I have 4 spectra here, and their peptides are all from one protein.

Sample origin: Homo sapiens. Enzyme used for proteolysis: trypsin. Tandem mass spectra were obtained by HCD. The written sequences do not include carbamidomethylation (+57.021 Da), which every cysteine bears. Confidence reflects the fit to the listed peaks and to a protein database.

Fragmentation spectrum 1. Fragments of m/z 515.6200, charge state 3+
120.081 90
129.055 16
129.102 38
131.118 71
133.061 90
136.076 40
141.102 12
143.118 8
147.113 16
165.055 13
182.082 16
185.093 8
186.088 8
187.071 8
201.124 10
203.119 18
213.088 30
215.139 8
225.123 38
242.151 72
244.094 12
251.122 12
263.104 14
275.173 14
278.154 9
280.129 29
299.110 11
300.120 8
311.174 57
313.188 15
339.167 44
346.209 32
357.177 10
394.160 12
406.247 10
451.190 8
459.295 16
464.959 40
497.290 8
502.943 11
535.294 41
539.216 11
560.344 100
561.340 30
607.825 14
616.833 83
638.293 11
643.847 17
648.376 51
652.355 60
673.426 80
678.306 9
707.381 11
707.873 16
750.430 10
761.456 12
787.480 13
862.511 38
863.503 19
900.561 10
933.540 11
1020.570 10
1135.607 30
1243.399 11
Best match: LQAPDSATLLEKMK [almost certain, 99%]
Assigned peaks:
y1 147.113
y2 278.154
y3 406.247
y4 535.294
y5 648.376
y6 761.456
y7 862.511
y8 933.540
y9 1020.570
y10 1135.607
y11++ 616.833
y12++ 652.355
b2 242.151
b3 313.188
y1-H2O 129.102
y11-H2O++ 607.825
y12-NH3++ 643.847
y13-H2O++ 707.381
y13-NH3++ 707.873
b2-NH3 225.123
internal PDS 300.120

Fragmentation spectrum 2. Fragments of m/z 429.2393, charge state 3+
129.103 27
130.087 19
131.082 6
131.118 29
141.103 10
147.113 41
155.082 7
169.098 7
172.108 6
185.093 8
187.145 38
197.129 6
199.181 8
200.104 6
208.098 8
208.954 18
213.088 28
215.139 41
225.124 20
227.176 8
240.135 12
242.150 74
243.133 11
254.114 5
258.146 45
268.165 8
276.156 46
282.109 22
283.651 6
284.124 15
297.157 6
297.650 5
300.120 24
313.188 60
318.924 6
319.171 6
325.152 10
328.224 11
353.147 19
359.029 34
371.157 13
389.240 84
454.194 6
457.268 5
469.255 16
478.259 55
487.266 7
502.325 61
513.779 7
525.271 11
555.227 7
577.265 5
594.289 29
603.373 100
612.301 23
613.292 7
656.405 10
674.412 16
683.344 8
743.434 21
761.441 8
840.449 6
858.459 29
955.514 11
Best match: LQAPDSATLLEK [almost certain, 99%]
Assigned peaks:
y1 147.113
y2 276.156
y3 389.240
y4 502.325
y5 603.373
y6 674.412
y7 761.441
y9++ 487.266
b2 242.150
b3 313.188
b5 525.271
b6 612.301
b7 683.344
y1-H2O 129.103
y1-NH3 130.087
y2-H2O 258.146
y6-H2O 656.405
y7-H2O 743.434
y8-H2O 858.459
y9-H2O 955.514
y9-H2O++ 478.259
y10-H2O++ 513.779
b2-NH3 225.124
b6-H2O 594.289
internal AP-CO 141.103
internal AP 169.098
internal QA-CO 172.108
internal PD-CO 185.093
internal TL-CO 187.145
internal TL-H2O 197.129
internal LL-CO 199.181
internal QA 200.104
internal PD 213.088
internal TL 215.139
internal LL 227.176
internal LE 243.133
internal PDS-H2O 282.109
internal APD 284.124
internal QAP 297.157
internal PDS 300.120
internal TLL 328.224
internal APDS 371.157
internal TLLE 457.268

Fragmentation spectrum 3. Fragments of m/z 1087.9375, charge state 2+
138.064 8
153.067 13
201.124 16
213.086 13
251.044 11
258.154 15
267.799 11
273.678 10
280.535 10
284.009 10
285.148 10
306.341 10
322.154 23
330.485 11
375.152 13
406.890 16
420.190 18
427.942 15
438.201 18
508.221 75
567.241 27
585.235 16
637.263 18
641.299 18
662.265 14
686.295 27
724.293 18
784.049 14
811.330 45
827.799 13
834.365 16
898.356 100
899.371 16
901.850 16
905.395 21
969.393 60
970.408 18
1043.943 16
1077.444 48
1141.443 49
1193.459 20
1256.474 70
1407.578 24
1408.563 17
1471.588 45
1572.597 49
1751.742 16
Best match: EVGSTETSQDGDASSSEGEM[Oxidation]R [almost certain, 99%]
Assigned peaks:
y2 322.154
y4 508.221
y5 637.263
y6 724.293
y7 811.330
y8 898.356
y9 969.393
y11 1141.443
y12 1256.474
y15 1572.597
y17++ 901.850
y2-CH4SO 258.154
y8-CH4SO 834.365
y9-CH4SO 905.395
y11-CH4SO 1077.444
b7-H2O 686.295
a2 201.124
internal GSTE 375.152

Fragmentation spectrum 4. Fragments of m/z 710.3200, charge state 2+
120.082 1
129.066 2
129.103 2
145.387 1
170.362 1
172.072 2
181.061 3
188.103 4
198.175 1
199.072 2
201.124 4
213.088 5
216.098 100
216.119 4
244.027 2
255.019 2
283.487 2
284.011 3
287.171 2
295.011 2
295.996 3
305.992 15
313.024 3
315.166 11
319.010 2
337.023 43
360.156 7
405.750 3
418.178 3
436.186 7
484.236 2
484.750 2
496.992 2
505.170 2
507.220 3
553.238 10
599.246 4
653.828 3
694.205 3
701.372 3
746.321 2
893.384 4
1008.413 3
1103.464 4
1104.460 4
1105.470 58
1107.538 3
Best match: TNVPDFFYCQ[Deamidated]K [almost certain, 99%]
Assigned peaks:
y3 436.186
y4 599.246
y5 746.321
y6 893.384
y7 1008.413
y8 1105.470
y8++ 553.238
b2 216.098
b3 315.166
y1-H2O 129.103
y3-H2O 418.178
b2-NH3 199.072
a2 188.103
a3 287.171
internal PD 213.088
internal PDF 360.156
internal PDFF 507.220
imm(F) 120.082

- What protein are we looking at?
  PHD finger protein 23 (PHF23, Q9BUL5).

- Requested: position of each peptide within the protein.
  LQAPDSATLLEK (119-130), LQAPDSATLLEKMK (119-132), EVGSTETSQDGDASSSEGEMR (302-322), TNVPDFFYCQK (373-383).

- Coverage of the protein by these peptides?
  Coverage = 46/403 residues = 11%.